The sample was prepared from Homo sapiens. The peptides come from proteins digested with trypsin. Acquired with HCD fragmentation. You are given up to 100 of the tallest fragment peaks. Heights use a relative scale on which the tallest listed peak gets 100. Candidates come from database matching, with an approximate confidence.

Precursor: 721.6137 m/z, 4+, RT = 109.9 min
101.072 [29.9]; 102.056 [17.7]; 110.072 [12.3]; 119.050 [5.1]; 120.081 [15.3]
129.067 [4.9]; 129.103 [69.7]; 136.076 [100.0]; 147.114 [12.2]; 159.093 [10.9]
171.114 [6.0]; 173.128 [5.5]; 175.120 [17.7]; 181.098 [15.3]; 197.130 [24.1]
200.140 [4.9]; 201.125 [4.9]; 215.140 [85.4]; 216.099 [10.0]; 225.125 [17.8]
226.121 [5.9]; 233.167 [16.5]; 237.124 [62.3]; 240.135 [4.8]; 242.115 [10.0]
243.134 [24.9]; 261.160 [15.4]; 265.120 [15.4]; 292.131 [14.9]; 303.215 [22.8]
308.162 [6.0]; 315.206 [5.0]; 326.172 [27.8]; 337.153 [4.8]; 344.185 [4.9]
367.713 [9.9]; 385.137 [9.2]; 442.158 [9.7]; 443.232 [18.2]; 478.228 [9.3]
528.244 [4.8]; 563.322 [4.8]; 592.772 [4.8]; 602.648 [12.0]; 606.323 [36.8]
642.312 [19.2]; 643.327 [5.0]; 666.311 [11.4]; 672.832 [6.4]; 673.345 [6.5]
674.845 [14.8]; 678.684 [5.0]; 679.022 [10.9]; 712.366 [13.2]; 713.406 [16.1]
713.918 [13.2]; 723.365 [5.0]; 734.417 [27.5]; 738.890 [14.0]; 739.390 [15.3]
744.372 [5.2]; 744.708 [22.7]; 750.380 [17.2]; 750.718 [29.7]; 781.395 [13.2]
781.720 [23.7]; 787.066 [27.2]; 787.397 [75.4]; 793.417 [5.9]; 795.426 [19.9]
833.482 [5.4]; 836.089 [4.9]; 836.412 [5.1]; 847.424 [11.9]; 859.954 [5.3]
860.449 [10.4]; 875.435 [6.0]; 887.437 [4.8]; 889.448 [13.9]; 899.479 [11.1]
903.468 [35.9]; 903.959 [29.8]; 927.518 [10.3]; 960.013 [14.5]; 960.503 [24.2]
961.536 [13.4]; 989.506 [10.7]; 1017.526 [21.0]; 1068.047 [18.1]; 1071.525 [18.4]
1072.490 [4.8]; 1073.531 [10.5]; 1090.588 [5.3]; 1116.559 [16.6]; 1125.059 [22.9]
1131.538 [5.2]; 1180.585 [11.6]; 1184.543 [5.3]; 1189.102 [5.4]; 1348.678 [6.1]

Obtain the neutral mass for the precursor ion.
Evaluating 4 × (m/z − 1.00728) gives 2882.426 Da.

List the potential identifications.
ELTYQNTDLSEIKEEEQVKSTDRK (0.99)

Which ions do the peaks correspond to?
mz,ion
101.072,imm. Q
102.056,a1
129.103,y1-18
136.076,imm. Y
147.114,y1
173.128,int. LS-28
201.125,int. LS
215.140,a2
216.099,int. NT
225.125,b2-18
237.124,int. TY-28
243.134,b2
265.120,int. TY
292.131,int. YQ
303.215,y2
315.206,int. VKS
326.172,b3-18
344.185,b3
367.713,y6^2
602.648,y15^3
606.323,y5
674.845,y11^2
678.684,y17^3
679.022,y17^3 13C
712.366,y18^3
734.417,y6
738.890,y12^2
739.390,y12^2 13C
750.380,y19^3
750.718,y19^3 13C
795.426,y13^2
833.482,y7
847.424,y21^3
859.954,y14^2
860.449,y14^2 13C
903.468,y15^2
960.013,y16^2
961.536,y8
1017.526,y17^2
1068.047,y18^2
1090.588,y9
1116.559,y19-17^2
1125.059,y19^2
1180.585,y20-17^2
1189.102,y20^2
1348.678,y11

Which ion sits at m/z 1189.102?
m/z 1189.102 is assigned as y20^2, that is, the last 20 residues (QNTDLSEIKEEEQVKSTDRK), charge 2+.

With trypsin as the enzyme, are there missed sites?
Yes, 3; the enzyme did not cut after K13, K19 and R23.

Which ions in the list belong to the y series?
y1, y2, y5, y6, y7, y8, y9, y11, y12, y13, y14, y15, y16, y17, y18, y19, y20 and y21.

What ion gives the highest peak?
m/z: 136.076 | Ion: imm. Y | Description: the immonium ion of tyrosine